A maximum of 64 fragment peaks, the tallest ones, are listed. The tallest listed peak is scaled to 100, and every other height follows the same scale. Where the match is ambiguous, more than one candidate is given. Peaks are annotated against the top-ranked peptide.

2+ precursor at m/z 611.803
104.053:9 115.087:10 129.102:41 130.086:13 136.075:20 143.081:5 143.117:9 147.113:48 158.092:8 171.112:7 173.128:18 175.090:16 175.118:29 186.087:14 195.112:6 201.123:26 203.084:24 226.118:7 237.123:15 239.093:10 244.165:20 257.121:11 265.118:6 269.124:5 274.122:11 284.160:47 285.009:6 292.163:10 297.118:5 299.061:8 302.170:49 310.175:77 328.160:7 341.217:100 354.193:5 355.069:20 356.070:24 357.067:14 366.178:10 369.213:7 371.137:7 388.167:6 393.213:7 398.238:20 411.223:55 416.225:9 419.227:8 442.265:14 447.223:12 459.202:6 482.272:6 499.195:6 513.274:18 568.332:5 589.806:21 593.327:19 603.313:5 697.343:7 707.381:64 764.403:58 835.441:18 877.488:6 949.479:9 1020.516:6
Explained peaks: 175.118 -> y1 +R, 416.225 -> y4 +PSG, 513.274 -> y5 +P, 707.381 -> y7 +PP, 354.193 -> y7²⁺, 764.403 -> y8 +G, 835.441 -> y9 +A, 949.479 -> y10 +N, 1020.516 -> y11 +A, 203.084 -> b2 +MA, 274.122 -> b3 +A, 388.167 -> b4 +N, 459.202 -> b5 +A, 158.092 -> y1-NH3, 371.137 -> b4-NH3, 499.195 -> b6-NH3, 175.090 -> a2, 226.118 -> internal AGP, 257.121 -> internal AAN, 292.163 -> internal PPP, 328.160 -> internal AANA, 104.053 -> M immonium
Match: MAANAGPPPPSGR (confident, 99%)
Formula: C51H83N17O16S
Calculated mass: 1221.5924 Da
Explained intensity: 29%
Cleavages seen: 8 of 12
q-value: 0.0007
Stretches of unproven order: M1-A2, P10-G12

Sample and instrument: The sample was sourced from Prorocentrum donghaiense. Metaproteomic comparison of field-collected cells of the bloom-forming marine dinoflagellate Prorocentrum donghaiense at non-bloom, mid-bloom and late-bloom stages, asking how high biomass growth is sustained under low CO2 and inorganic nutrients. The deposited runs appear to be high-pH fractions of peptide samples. Recorded for this sample: material: cells (field phytoplankton); setting: coastal sea, dinoflagellate bloom area; extract: tryptic peptides, high-pH reversed-phase fraction. For digestion, trypsin was used. Instrument: Q Exactive HF (fragmentation by HCD).